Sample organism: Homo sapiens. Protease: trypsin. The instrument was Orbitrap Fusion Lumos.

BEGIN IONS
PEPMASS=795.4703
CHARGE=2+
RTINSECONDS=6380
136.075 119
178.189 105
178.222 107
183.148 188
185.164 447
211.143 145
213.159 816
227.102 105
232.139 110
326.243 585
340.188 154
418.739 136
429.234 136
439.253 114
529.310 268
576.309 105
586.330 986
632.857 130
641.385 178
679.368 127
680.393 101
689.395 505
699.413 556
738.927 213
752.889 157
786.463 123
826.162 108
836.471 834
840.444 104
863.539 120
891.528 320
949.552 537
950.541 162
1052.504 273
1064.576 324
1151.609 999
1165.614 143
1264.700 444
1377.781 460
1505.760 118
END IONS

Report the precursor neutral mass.
1588.926 Da, the result of (m/z minus 1.00728) times 2.

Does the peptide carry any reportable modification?
The answer is no.

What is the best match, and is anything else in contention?
#1 IVLLSDIHLGPTVGR (99%)

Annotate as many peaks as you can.
- 185.164: a2
- 213.159: b2
- 232.139: y2
- 326.243: b3
- 418.739: y8++
- 429.234: internal-LLSD
- 529.310: y5
- 576.309: y11++
- 586.330: y6
- 632.857: y12++
- 641.385: b6
- 680.393: y13-H2O++
- 689.395: y13++
- 699.413: y7
- 738.927: y14++
- 786.463: prec-H2O++
- 836.471: y8
- 891.528: b8
- 949.552: y9
- 1064.576: y10
- 1151.609: y11
- 1264.700: y12
- 1377.781: y13

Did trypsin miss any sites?
It has none.

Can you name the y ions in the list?
y2, y5, y6, y7, y8, y9, y10, y11, y12, y13 and y14.

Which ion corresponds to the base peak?
The peak at m/z 1151.609 is the ion y11, which here means the last 11 residues (SDIHLGPTVGR), charge 1+.